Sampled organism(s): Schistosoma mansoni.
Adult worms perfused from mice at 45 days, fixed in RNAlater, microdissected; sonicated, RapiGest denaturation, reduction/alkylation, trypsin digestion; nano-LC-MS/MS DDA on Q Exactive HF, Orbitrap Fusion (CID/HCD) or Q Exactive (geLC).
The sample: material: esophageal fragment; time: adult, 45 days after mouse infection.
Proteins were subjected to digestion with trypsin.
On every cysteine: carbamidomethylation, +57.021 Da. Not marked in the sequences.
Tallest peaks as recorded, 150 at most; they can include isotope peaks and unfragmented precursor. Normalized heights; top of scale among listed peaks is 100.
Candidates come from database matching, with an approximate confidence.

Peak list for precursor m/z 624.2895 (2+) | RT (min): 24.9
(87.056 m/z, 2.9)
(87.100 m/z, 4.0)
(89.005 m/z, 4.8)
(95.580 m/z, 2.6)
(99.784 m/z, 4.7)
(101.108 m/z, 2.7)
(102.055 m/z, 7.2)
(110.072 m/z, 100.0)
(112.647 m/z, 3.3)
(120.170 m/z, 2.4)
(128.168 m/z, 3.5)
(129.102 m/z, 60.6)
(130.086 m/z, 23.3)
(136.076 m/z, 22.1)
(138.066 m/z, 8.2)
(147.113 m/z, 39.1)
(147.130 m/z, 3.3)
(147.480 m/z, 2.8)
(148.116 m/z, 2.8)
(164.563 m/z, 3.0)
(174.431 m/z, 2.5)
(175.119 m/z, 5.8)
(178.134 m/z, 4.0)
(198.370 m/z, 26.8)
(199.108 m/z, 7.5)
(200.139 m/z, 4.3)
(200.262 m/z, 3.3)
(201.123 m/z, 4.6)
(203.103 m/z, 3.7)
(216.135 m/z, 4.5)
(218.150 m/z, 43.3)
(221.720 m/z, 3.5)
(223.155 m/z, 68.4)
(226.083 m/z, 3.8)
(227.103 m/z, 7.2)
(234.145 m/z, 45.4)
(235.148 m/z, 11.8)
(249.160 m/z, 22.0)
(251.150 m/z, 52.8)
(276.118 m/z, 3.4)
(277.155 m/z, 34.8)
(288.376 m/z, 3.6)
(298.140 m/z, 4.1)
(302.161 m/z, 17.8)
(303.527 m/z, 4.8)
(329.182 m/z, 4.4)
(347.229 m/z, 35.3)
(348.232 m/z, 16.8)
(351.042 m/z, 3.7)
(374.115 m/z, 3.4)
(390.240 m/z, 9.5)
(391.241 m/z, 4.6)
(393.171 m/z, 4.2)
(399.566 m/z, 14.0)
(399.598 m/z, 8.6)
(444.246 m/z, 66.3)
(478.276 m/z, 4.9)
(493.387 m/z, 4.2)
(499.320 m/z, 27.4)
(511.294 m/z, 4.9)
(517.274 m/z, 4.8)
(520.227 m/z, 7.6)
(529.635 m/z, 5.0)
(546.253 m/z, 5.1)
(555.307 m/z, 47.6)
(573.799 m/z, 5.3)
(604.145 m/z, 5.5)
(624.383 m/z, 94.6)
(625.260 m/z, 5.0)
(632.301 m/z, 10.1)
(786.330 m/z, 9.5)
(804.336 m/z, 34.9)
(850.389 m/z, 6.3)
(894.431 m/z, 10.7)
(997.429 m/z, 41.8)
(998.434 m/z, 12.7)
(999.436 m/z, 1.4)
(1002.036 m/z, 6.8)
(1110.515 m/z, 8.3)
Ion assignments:
101.11  immonium K
102.06  immonium E
110.07  immonium H
129.10  y1-H2O
130.09  y1-NH3
136.08  immonium Y
147.11  y1
148.12  y1 iso1
199.11  int. EP-CO
200.14  y2-H2O
201.12  y2-NH3
218.15  y2
223.16  a2
227.10  int. EP
251.15  b2
298.14  int. PEA
329.18  y3-H2O
393.17  b3-H2O
444.25  y4
786.33  b6-H2O
804.34  b6
997.43  y8
998.43  y8 iso1
999.44  y8 iso2
1110.52  y9
Proposed peptide: HLCYTEPEAK
Confidence: very high, 99%
Formula: C54H82N14O18S; Precursor error: -0.6 ppm; Intensity explained: 51%; Bond coverage: 5 of 9; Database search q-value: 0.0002; Taxon: Schistosoma mansoni; Order taken from the database: C3-E6, P7-E8